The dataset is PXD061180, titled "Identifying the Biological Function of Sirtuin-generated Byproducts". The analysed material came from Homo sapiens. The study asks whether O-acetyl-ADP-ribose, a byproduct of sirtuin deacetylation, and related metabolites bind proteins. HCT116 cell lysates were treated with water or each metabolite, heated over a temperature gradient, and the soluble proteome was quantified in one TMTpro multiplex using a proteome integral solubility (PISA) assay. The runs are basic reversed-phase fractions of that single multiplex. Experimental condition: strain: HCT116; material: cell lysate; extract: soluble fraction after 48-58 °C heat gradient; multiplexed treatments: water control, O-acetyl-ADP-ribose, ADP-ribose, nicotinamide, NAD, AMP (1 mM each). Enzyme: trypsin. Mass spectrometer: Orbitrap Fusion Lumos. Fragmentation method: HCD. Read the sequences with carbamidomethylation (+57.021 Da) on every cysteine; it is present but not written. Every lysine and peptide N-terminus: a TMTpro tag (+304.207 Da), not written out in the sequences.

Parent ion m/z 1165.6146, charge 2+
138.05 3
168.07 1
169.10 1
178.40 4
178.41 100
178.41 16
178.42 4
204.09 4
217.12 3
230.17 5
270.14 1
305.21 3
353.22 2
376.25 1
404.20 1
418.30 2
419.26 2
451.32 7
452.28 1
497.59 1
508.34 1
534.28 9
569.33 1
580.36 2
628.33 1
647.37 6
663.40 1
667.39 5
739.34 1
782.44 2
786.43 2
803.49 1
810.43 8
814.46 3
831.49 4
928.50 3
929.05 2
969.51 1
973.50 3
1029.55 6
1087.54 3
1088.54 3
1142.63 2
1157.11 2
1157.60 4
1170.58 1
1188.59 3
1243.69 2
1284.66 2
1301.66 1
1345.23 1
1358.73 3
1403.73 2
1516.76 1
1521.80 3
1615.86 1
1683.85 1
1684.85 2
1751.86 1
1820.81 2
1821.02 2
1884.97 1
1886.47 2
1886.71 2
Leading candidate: NDLYYNTITNFSEK
Certainty: very high, 99%
Mods: only the fixed ones | Formula: C93[13C]14H162N20[15N]4O33 | Monoisotopic mass: 2329.2087 Da | Error: +2.5 ppm | Backbone bonds with an ion: 13 of 13 | Source protein: Helicase-like transcription factor (HLTF, Q14527) | Position in protein: 268-281 | Taxon: Homo sapiens | Precursor neutral mass: 2329.215 Da
Peak annotations: b2+ at 534.28; b4+ at 810.43; y1+ at 451.32; b3+ at 647.37; y6+ at 1029.55; y3+ at 667.39; y5+ at 928.50; b5+ at 973.50; b7+ at 1188.59; y4+ at 814.46; b6+ 13C at 1088.54; cleaved tag at 305.21; b6+ at 1087.54; b1+ at 419.26; y2+ at 580.36; y8+ at 1243.69; a4+ at 782.44; y11+ 13C at 1684.85; y7+ at 1142.63; b10+ at 1516.76; b8+ at 1301.66; b7-H2O+ at 1170.58; y11+ at 1683.85